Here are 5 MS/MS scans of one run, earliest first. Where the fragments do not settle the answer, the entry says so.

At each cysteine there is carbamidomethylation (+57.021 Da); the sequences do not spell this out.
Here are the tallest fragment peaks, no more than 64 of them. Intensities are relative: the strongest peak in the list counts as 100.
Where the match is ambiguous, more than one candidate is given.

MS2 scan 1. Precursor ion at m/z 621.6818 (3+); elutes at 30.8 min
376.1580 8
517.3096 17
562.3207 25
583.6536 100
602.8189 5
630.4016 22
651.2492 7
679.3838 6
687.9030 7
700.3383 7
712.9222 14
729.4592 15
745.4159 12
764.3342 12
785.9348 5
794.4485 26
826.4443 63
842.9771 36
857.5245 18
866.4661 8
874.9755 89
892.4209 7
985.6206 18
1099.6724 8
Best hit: IPYDM[Oxidation]QLKQVLANGKK isolated at M+1 (99%)
Matched peaks: 517.3096 [y5+] | 630.4016 [y6+] | 729.4592 [y7+] | 857.5245 [y8+] | 985.6206 [y9+] | 826.4443 [y14++] | 874.9755 [y15++] | 583.6536 [y15+++] | 764.3342 [b6+] | 794.4485 [y14-CH4SO++] | 842.9771 [y15-CH4SO++] | 866.4661 [y15-NH3++] | 700.3383 [b6-CH4SO+] | 651.2492 [int. PYDM[Oxidation]Q]

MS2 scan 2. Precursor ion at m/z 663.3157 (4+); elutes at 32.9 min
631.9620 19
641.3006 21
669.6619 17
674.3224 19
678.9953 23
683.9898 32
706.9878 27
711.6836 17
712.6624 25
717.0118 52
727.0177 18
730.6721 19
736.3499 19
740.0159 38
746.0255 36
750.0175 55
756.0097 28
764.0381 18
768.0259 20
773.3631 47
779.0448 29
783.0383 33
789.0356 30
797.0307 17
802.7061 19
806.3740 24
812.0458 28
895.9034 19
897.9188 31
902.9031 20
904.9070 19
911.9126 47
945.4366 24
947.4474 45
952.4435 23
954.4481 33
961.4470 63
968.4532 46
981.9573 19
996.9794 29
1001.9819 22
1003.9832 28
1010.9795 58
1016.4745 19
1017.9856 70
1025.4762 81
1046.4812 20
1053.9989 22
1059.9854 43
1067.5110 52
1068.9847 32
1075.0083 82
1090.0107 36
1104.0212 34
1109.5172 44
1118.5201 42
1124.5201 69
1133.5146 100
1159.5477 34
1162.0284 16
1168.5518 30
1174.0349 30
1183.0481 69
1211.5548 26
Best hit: not identified

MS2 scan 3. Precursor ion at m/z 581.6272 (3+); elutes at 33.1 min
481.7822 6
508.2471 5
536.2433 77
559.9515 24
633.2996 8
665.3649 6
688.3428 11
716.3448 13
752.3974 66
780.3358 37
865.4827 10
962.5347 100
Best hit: RYSEPM[Oxidation]PLSTELFR isolated at M+1 (90%)
Matched peaks: 665.3649 [y5+] | 752.3974 [y6+] | 865.4827 [y7+] | 962.5347 [y8+] | 536.2433 [b4+] | 633.2996 [b5+] | 780.3358 [b6+]

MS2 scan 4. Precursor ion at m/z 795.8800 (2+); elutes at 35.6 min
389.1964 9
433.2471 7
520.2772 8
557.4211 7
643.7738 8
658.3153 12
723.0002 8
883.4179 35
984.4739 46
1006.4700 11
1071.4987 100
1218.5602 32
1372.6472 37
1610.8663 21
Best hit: FAGPFSTTS[Formyl]FSTNAK (50%) / FAGPFSTT[Formyl]SFSTNAK (30%) / FAGPFSTTSFS[Formyl]TNAK (5%) / another sequence or form (15%)
Matched peaks (first sequence): 433.2471 [y4+] | 520.2772 [y5+] | 883.4179 [y8+] | 984.4739 [y9+] | 1218.5602 [y11+] | 658.3153 [y12++] | 1372.6472 [y13+] | 1071.4987 [b10+]

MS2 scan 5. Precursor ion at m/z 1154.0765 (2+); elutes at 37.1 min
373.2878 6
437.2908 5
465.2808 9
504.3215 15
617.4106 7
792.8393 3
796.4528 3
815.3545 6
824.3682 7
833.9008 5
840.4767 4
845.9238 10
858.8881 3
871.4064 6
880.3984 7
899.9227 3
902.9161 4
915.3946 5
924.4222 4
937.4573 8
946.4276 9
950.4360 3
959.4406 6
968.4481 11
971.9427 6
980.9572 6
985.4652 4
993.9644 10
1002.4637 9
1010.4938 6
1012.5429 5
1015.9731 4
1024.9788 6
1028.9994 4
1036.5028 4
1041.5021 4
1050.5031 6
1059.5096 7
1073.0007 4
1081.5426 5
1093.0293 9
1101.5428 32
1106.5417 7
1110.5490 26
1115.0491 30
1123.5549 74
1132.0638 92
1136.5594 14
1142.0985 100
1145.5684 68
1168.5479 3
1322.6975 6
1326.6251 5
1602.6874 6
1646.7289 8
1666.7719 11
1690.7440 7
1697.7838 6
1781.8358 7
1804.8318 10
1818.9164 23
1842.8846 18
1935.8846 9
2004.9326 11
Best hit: IITHPNFNGNTLDNDIMLIK, carrying an aluminium ion in place of three protons (+23.958 Da) at an undetermined site (40%) / another sequence or form (60%)
Matched peaks: 373.2878 [y3+] | 504.3215 [y4+] | 617.4106 [y5+] | 985.4652 [y8+] | 1842.8846 [y16+] | 465.2808 [b4+] | 1322.6975 [b12+] | 1690.7440 [b15+] | 968.4481 [y8-NH3+] | 1081.5426 [y9-NH3+] | 959.4406 [b17-NH3++] | 1015.9731 [b18-NH3++] | 437.2908 [a4+] | 1145.5684 [precursor-NH3++]

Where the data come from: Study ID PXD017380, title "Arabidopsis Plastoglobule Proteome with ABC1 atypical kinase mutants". The sample analysed here came from Arabidopsis thaliana. Sample conditions: strain: Col-0; time: 2.5 weeks growth; medium: soil, 16 hour photoperiod. Proteolysis was carried out with trypsin. The mass spectrometer was Q Exactive.